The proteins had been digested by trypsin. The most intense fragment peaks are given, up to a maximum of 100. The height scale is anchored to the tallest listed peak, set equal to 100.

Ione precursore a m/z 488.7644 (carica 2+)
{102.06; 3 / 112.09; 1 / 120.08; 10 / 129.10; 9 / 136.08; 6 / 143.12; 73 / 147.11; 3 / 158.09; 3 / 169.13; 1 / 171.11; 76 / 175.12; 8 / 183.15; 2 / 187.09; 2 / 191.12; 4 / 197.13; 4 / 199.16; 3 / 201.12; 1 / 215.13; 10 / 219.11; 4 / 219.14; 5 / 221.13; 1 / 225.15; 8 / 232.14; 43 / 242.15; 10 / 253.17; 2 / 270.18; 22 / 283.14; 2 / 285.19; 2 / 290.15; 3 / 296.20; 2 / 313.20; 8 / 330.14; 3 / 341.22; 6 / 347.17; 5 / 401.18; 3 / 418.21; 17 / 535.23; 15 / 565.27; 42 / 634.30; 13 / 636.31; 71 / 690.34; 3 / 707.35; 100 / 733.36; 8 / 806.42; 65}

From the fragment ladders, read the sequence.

Converting the precursor at m/z 488.7644 (2+) to neutral mass gives 975.514 Da.

We read the y series from the C-terminus, starting from water plus a proton (19.018):
y1 175.12: +156.10 = R
y2 232.14: +57.02 = G
y3 347.17: +115.03 = D
y4 418.21: +71.04 = A
y5 565.27: +147.06 = F
y6 636.31: +71.04 = A
y7 707.35: +71.04 = A
y8 806.42: +99.07 = V
End of the y ladder to MH+: 170.10 = tentatively A + V, or G + L/I, order unknown

b ladder, read from the N-terminal end, beginning with a proton (1.007):
b2 171.11: +170.10 = tentatively A + V, or G + L/I, order unknown
b3 270.18: +99.07 = V
b4 341.22: +71.04 = A

The steps fix [gap 170.10]VAAFADGR, where a mass stands for residues that they leave open.

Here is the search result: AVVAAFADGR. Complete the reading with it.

The gap of 170.10 is AV, calculated 170.106.
Total: 975.514 Da calculated, 975.514 Da from the precursor.

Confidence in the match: high, 99%
Ion assignments: 112.09 is imm R-NH3; 120.08 is imm F; 143.12 is a2; 158.09 is y1-NH3; 171.11 is b2; 175.12 is y1; 191.12 is internal-AF-CO; 219.11 is internal-AF; 232.14 is y2; 242.15 is internal-VAA; 270.18 is b3; 283.14 is y5²⁺; 290.15 is internal-AAF; 330.14 is y3-NH3; 341.22 is b4; 347.17 is y3; 401.18 is y4-NH3; 418.21 is y4; 565.27 is y5; 636.31 is y6; 707.35 is y7; 806.42 is y8